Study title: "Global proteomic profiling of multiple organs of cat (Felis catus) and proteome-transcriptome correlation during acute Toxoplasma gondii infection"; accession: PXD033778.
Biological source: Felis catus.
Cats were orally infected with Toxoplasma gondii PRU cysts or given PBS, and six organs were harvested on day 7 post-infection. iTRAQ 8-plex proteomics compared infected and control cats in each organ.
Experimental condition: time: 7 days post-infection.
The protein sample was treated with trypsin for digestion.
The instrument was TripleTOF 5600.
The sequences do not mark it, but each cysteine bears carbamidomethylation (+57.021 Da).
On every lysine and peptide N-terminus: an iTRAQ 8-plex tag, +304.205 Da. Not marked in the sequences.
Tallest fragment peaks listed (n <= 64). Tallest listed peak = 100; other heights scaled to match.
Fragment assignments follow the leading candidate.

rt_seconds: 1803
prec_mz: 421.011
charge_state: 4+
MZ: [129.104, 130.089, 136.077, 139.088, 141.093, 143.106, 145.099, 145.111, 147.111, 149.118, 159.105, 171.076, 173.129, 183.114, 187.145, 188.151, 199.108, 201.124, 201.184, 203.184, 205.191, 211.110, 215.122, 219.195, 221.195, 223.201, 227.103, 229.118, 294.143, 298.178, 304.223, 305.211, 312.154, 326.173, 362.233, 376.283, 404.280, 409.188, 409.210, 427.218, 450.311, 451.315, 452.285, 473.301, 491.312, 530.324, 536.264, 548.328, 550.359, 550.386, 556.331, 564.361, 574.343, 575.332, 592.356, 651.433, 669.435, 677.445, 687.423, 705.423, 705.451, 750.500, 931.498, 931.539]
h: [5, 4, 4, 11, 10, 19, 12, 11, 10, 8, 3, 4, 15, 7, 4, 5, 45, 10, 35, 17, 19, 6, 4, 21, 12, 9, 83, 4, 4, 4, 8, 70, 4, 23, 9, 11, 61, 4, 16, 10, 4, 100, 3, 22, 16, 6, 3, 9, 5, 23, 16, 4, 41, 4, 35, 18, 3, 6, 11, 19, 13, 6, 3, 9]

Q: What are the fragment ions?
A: y1 +K = 451.32, y2 +V = 550.39, y3 +T = 651.43, y4 +V = 750.50, b1 +V = 404.28, b2 +S = 491.31, b3 +T = 592.36, b6 +LPE = 931.54, b2-H2O = 473.30, b3-H2O = 574.34, a1 = 376.28, a3 = 564.36, PEV internal = 326.17, PEVT internal = 427.22, tag ion = 305.21

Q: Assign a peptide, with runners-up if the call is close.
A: VSTLPEVTVK
P(correct): 0.99
Not ruled out: nothing close

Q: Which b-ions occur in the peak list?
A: b1, b2, b3 and b6.